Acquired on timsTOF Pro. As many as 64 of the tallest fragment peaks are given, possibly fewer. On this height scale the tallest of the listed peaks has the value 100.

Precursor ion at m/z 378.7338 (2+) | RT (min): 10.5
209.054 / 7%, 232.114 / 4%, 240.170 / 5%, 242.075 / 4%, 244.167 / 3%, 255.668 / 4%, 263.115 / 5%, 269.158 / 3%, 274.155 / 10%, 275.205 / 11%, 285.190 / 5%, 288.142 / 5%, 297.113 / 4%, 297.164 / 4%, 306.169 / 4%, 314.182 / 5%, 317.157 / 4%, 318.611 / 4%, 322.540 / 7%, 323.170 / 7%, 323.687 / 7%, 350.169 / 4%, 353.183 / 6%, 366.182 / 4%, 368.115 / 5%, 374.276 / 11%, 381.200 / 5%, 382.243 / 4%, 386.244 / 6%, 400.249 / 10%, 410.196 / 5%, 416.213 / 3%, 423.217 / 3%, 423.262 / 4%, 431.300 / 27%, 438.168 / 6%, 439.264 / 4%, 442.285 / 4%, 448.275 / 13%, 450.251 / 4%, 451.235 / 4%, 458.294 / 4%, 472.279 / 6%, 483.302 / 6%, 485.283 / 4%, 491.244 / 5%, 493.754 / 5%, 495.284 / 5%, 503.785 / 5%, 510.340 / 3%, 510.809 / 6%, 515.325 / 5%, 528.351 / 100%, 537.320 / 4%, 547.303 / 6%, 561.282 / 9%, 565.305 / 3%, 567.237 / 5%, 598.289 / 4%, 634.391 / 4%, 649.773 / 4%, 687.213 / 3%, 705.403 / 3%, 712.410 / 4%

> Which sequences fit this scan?
DLPGVKK
Conf.: confident, 98%

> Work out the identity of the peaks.
275.205 -> y2 | 374.276 -> y3 | 431.300 -> y4 | 528.351 -> y5 | 297.164 -> b6-NH3 2+ | 285.190 -> internal GVK | 382.243 -> internal PGVK

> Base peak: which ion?
The annotation at m/z 528.351 is y5, which stands for the last 5 residues (PGVKK), charge 1+.

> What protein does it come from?
17.5 kDa class I heat shock protein-like (LOC101513658, A0A1S2XNB4, Cicer arietinum), residues 62 to 68 (other genes whose proteins hold it: 4).